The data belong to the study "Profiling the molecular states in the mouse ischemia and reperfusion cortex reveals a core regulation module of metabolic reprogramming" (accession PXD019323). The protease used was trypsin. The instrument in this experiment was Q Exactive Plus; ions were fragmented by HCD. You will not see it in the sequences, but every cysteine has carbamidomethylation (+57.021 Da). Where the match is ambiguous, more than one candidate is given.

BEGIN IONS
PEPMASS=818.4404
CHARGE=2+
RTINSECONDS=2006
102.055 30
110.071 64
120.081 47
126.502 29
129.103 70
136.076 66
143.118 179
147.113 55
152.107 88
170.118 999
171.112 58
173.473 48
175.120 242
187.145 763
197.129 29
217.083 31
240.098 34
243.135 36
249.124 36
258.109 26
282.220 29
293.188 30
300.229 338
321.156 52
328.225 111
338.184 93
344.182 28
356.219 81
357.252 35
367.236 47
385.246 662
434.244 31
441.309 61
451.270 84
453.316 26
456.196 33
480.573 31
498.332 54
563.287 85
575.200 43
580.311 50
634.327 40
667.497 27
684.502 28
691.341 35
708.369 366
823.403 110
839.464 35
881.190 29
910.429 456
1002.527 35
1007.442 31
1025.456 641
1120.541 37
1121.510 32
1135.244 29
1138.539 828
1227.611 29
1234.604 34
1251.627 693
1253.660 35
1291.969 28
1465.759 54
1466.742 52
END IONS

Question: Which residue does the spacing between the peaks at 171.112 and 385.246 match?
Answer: They sit 214.134 apart, and that matches lysine (K) with hydroxyisobutyrylation (residue mass 214.132).

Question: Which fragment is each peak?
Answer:
1138.539 y9
1251.627 y10
385.246 b3
1025.456 y8
910.429 y7
708.369 y5
300.229 int(IK[+86.0368]-CO)
175.120 y1
143.118 a2
328.225 int(IK[+86.0368])
823.403 y6
338.184 y2
563.287 y4-NH3
451.270 y3
136.076 immonium Y
441.309 int(IK[+86.0368]L)
171.112 b2
498.332 b4
1465.759 y11
321.156 y2-NH3
580.311 y4
367.236 b3-H2O
1120.541 y9-H2O
243.135 int(EL)
691.341 y5-NH3
357.252 a3
1234.604 y10-NH3
240.098 int(QE-H2O)
1121.510 y9-NH3
434.244 y3-NH3
1007.442 y8-H2O
102.055 immonium E
258.109 int(QE)

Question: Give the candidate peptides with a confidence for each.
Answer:
  GIK[+86.0368]LLDSDQELYR: good, 90%